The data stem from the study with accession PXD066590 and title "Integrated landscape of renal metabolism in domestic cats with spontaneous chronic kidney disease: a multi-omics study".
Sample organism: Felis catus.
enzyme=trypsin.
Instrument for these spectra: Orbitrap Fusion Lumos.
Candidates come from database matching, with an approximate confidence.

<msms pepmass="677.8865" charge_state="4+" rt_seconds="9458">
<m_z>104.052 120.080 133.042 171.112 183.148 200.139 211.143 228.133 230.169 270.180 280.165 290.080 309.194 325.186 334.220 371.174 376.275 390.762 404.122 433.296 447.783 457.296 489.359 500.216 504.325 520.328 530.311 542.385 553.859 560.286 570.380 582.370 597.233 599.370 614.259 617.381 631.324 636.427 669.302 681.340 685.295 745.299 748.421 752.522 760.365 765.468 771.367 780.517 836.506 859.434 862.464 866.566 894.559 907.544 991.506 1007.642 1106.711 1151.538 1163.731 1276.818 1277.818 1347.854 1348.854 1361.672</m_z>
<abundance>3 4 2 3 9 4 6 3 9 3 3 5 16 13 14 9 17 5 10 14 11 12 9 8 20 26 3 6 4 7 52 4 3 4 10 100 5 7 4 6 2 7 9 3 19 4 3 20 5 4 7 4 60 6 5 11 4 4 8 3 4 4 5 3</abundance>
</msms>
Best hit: (tmt)-LNLPINIVGLAPLC(cam)ENMPSGK(tmt) - 99%
PTMs: a TMT 6/10/11-plex tag on the N-terminus, carbamidomethylation on C14 and a TMT 6/10/11-plex tag on K21 | Elemental formula: C115[13C]8H208N28[15N]2O33S2 | Precursor error: -0.1 ppm | Intensity explained: 78% | Source protein: Cytosol aminopeptidase (LAP3, A0ABI7ZES9)
Labelled peaks: 104.052 immonium M | 133.042 immonium C(cam) | 171.112 GL internal | 183.148 LP-28 internal | 200.139 NL-28 internal | 211.143 LP internal | 228.133 NL internal | 230.169 tag ion | 270.180 IVG internal | 290.080 C(cam)E internal | 309.194 y4^2 | 325.186 NLP internal | 371.174 PLC(cam) internal | 376.275 y1 | 404.122 C(cam)EN internal | 433.296 y2 | 457.296 b2 | 500.216 PLC(cam)E internal | 520.328 y3 | 542.385 a3 | 570.380 b3 | 599.370 y4-18 | 614.259 PLC(cam)EN internal | 617.381 y4 | 681.340 y10^2 | 745.299 PLC(cam)ENM internal | 748.421 y5 | 752.522 a5 | 780.517 b5 | 862.464 y6 | 866.566 a6 | 894.559 b6 | 991.506 y7 | 1007.642 b7 | 1106.711 b8 | 1151.538 y8 | 1163.731 b9 | 1276.818 b10 | 1277.818 b10 13C | 1347.854 b11 | 1348.854 b11 13C | 1361.672 y10